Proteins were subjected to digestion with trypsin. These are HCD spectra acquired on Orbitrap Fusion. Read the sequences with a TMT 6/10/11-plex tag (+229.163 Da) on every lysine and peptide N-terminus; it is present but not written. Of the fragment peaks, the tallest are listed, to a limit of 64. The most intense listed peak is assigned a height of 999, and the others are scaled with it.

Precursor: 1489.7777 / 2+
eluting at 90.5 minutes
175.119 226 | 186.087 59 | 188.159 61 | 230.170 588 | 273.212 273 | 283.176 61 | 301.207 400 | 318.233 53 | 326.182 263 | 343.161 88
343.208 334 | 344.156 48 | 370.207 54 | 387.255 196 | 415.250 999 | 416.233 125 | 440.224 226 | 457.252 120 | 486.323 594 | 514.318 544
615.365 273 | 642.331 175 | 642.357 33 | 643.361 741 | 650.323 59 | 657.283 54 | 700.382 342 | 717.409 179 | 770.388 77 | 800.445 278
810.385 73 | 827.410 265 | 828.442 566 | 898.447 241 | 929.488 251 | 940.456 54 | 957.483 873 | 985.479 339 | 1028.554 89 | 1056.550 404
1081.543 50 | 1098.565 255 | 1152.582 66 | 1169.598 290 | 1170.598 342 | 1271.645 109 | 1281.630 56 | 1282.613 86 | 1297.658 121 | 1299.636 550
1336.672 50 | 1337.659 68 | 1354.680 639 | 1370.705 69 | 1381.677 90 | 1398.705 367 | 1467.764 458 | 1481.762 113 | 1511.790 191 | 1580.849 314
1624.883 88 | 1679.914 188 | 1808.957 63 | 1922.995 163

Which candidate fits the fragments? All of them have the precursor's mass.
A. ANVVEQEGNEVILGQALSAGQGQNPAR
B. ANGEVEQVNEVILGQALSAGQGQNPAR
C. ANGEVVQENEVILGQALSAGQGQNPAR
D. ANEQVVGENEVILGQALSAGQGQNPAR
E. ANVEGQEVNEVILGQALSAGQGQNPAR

E

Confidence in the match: confident, 99%
Peak annotations: 175.12 -> y1 | 186.09 -> internal-GQ | 230.17 -> whole tag | 273.21 -> a1 | 301.21 -> b1 | 326.18 -> y3-NH3 | 343.16 -> internal-NVE | 343.21 -> y3 | 344.16 -> internal-SAGQ | 370.21 -> internal-LGQA | 387.26 -> a2 | 415.25 -> b2 | 440.22 -> y4-NH3 | 457.25 -> y4 | 486.32 -> a3 | 514.32 -> b3 | 615.37 -> a4 | 642.33 -> y6 | 643.36 -> b4 | 700.38 -> b5 | 770.39 -> y7 | 800.45 -> a6 | 810.39 -> y8-NH3 | 827.41 -> y8 | 828.44 -> b6 | 898.45 -> y9 | 929.49 -> a7 | 940.46 -> b7-NH3 | 957.48 -> b7 | 985.48 -> y10 | 1028.55 -> a8 | 1056.55 -> b8 | 1081.54 -> y11-NH3 | 1098.57 -> y11 | 1152.58 -> b9-H2O | 1169.60 -> y12 | 1170.60 -> b9 | 1271.65 -> a10 | 1281.63 -> b10-H2O | 1282.61 -> b10-NH3 | 1297.66 -> y13 | 1299.64 -> b10 | 1336.67 -> y14-H2O | 1337.66 -> y14-NH3 | 1354.68 -> y14 | 1370.71 -> a11 | 1381.68 -> b11-NH3 | 1398.71 -> b11 | 1467.76 -> y15 | 1511.79 -> b12 | 1580.85 -> y16 | 1624.88 -> b13 | 1679.91 -> y17 | 1808.96 -> y18 | 1923.00 -> y19